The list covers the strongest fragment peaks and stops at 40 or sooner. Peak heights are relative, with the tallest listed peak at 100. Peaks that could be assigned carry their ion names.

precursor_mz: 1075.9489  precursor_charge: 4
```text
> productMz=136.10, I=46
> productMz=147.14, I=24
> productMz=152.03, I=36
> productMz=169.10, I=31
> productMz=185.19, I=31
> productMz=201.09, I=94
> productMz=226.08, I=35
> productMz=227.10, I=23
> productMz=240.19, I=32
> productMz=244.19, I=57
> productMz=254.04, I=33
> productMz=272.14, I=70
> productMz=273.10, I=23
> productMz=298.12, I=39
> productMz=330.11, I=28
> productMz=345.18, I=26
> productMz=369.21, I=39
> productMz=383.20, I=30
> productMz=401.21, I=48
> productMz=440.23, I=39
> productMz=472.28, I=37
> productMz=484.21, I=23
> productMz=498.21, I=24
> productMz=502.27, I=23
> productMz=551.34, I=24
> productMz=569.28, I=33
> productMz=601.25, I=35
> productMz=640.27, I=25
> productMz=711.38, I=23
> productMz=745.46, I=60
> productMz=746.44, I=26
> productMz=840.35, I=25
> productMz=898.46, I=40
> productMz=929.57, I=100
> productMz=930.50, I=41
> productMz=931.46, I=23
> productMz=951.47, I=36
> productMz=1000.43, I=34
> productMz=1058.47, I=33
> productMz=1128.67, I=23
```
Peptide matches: unassigned

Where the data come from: The sample derives from Mus musculus. Run on Orbitrap Fusion Lumos. Fragment masses are of low resolution, good to about 0.5 m/z.